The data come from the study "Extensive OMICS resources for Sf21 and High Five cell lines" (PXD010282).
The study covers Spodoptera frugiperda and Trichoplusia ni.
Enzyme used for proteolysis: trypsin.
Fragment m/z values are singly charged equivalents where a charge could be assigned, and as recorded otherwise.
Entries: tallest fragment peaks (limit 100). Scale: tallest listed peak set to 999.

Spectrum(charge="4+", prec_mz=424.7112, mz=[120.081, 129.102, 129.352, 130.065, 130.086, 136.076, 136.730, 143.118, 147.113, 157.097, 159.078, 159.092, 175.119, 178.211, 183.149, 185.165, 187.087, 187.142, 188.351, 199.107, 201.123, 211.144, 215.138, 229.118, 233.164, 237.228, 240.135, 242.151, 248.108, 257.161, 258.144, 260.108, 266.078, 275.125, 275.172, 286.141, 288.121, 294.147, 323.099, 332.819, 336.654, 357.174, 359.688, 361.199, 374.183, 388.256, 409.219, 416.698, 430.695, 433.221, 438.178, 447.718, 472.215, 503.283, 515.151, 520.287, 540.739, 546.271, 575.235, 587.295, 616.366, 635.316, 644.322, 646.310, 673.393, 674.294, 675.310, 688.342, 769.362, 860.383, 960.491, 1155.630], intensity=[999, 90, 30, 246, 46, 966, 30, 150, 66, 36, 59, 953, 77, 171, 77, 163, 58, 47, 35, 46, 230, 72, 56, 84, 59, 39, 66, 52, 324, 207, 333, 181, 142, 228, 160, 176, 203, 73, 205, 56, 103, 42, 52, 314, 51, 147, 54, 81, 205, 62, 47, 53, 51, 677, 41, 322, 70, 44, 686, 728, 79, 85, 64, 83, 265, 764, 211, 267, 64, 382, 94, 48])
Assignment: HHNGEVWYGIDIQK - 0.99
PTMs: none
Matched intensity: 53%
Cleavages seen: 10 of 13
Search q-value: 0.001
Protein: T-complex protein 1 subunit eta (LOC113507248, A0A7E5WZQ1)
Protein positions: 468-481
Ions assigned: 129.102: y1-H2O, 130.086: y1-NH3, 136.076: Imm-Y, 147.113: y1, 159.092: Imm-W, 201.123: internal-EV-CO, 229.118: internal-EV, 242.151: internal-IQ, 257.161: y2-H2O, 258.144: y2-NH3, 275.125: b2, 275.172: y2, 286.141: internal-GEV, 288.121: b5²⁺, 388.256: y3, 430.695: b7²⁺, 503.283: y4, 540.739: b9²⁺, 575.235: b5, 616.366: y5, 646.310: a6, 673.393: y6, 674.294: b6, 860.383: b7